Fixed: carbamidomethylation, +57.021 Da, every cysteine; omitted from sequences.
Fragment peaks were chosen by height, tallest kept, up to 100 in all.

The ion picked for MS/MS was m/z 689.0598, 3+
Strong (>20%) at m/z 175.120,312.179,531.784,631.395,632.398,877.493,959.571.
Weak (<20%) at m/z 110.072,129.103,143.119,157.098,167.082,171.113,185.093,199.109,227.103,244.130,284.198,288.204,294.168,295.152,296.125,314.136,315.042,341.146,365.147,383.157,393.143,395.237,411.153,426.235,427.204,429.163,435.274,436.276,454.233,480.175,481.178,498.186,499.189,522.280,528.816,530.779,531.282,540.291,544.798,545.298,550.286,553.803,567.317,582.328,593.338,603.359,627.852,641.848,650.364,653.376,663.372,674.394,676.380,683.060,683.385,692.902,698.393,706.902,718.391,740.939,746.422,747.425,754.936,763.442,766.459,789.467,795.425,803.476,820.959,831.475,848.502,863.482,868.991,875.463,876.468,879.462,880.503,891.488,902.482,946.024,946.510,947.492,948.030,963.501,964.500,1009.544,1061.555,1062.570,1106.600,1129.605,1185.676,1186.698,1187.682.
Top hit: GIIYRDLKPENLILDHR (confidence 99%)
Formula: C93H153N27O26
Intensity explained: 60%
Bond coverage: 14 of 16
Residues whose order the peaks leave open: G1-I2, Y4-R5
Peak identities:
110.072: H immonium
143.119: a2
171.113: b2
175.120: y1
199.109: internal PE-CO
227.103: internal PE
284.198: b3
294.168: y2-H2O
295.152: y2-NH3
312.179: y2
341.146: internal PEN
427.204: y3
454.233: internal PENL
522.280: y4-H2O
528.816: b9^2+
540.291: y4
544.798: y9-H2O^2+
545.298: y9-H2O^2+ M+1
553.803: y9^2+
567.317: internal PENLI
593.338: b10^2+
603.359: b5
641.848: b11-NH3^2+
650.364: b11^2+
653.376: y5
674.394: y11^2+
683.060: parent-H2O^3+
683.385: parent-NH3^3+
698.393: b12-NH3^2+
706.902: b12^2+
718.391: b6
754.936: b13-NH3^2+
763.442: b13^2+
766.459: y6
803.476: a7
831.475: b7
863.482: y7-NH3
868.991: b15-NH3^2+
877.493: b15^2+
880.503: y7
891.488: y14^2+
946.024: b16^2+
948.030: y15^2+
959.571: b8
1009.544: y8
1106.600: y9
1185.676: b10

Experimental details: Origin (species): Homo sapiens. The protease used was trypsin. Frag. method: HCD.